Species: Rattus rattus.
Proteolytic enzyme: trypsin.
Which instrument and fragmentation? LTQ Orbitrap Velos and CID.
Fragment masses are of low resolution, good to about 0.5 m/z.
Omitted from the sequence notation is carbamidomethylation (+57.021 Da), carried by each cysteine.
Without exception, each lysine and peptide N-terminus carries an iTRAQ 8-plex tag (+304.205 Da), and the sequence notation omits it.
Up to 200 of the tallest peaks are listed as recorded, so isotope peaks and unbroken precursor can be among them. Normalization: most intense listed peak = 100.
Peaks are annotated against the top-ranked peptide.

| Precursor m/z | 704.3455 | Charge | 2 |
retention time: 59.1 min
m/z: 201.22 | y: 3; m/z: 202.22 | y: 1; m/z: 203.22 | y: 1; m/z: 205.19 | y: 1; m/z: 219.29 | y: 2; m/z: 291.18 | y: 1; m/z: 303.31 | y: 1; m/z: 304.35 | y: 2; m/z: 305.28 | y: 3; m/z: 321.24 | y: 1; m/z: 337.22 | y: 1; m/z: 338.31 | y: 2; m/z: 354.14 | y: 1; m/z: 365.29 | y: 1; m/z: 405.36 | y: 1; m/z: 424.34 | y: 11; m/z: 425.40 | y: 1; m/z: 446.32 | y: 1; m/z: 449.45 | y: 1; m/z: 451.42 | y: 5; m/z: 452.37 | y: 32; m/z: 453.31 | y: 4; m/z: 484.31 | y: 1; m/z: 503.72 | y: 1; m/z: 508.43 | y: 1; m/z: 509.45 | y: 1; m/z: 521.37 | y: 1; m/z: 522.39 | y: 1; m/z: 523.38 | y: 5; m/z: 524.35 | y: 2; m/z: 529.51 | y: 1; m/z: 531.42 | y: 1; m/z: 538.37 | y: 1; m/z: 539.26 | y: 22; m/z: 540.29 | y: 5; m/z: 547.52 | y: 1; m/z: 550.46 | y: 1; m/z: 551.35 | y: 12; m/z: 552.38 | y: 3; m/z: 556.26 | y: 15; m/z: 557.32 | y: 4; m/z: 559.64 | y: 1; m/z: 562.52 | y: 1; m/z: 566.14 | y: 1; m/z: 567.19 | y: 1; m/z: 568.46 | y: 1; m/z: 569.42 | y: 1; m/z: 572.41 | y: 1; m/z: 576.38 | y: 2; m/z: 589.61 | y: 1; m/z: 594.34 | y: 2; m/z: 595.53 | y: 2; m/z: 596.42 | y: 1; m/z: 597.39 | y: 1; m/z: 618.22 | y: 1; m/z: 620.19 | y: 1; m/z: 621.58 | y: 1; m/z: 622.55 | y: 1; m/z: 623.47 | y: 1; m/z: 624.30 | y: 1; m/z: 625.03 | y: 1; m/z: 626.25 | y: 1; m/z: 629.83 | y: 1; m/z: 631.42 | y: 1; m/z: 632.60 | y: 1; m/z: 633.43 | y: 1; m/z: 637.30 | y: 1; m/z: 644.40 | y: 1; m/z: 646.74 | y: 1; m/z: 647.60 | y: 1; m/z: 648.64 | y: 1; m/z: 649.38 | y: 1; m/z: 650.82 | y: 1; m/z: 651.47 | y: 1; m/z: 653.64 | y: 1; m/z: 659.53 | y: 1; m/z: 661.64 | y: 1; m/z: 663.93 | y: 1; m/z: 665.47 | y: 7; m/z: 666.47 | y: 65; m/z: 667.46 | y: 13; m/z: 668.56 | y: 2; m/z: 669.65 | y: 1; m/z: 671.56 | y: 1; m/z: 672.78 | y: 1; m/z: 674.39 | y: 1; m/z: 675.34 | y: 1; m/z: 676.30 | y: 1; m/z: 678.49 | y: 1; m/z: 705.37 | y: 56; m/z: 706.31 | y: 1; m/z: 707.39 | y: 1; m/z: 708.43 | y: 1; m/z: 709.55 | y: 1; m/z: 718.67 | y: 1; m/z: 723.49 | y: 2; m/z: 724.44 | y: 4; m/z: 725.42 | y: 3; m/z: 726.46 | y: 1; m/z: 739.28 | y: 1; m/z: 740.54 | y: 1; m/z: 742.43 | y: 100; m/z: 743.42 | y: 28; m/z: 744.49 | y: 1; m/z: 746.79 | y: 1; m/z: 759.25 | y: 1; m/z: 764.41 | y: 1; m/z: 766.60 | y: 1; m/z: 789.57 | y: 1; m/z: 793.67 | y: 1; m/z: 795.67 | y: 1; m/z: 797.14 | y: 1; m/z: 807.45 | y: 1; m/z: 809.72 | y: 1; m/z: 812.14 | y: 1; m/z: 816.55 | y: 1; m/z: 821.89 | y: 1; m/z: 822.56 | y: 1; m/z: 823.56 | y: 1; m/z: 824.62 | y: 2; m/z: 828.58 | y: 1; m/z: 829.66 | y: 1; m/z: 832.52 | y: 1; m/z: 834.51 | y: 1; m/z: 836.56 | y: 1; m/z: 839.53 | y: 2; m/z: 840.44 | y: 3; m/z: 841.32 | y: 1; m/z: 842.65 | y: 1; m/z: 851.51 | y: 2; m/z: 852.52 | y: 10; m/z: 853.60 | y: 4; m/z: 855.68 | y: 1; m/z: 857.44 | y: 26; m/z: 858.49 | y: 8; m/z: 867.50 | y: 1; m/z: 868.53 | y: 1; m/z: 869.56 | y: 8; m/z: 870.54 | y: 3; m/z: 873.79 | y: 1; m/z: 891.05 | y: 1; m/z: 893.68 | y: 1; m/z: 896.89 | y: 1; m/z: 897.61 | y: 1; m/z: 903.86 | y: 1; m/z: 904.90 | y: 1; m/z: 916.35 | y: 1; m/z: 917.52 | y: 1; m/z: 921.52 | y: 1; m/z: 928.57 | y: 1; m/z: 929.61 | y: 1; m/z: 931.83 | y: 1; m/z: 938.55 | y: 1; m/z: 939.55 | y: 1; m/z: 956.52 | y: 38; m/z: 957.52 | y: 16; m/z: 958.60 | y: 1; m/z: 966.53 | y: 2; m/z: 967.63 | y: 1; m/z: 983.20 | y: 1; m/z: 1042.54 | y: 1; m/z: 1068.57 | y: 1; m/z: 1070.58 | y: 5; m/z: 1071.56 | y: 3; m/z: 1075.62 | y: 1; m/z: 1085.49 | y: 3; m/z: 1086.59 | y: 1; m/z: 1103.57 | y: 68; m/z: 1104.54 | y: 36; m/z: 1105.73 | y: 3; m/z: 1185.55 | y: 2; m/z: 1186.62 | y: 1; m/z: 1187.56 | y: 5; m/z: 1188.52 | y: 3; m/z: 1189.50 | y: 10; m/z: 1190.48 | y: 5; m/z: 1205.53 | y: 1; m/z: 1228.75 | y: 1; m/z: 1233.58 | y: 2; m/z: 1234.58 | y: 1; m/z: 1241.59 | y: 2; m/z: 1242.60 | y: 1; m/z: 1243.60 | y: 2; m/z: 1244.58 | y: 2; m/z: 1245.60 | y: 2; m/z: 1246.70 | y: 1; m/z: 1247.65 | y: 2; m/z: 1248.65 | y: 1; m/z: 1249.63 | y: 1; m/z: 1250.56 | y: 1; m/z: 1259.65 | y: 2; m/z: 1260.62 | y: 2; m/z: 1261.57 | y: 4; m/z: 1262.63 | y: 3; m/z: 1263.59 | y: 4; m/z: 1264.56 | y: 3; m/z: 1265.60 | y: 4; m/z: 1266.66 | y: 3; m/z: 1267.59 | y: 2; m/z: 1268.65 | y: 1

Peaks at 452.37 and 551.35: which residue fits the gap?
The separation is 98.98, consistent with valine (V) at residue mass 99.07.

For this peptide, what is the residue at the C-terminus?
It is arginine (R).

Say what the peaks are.
a1 (424.34), b1 (452.37), b1 13C (453.31), a2 (523.38), y3-NH3 (539.26), y3-NH3 13C (540.29), b2 (551.35), b2 13C (552.38), y3 (556.26), y3 13C (557.32), b3 (666.47), b3 13C (667.46), y5-H2O (724.44), y5 (742.43), y5 13C (743.42), a5 (824.62), y6-NH3 (840.44), y6-NH3 13C (841.32), b5 (852.52), b5 13C (853.60), y6 (857.44), y6 13C (858.49), y7 (956.52), y7 13C (957.52), b6 (1070.58), b6 13C (1071.56), b7 (1233.58), b7 13C (1234.58)

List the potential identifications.
FVDGEW(diox)YR
ID confidence: good

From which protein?
Staphylococcal nuclease domain-containing protein 1 (Snd1, Q66X93, Rattus norvegicus), residues 739 to 746.

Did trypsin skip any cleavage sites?
Missed cleavages: none.

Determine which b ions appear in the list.
b1, b2, b3, b5, b6 and b7.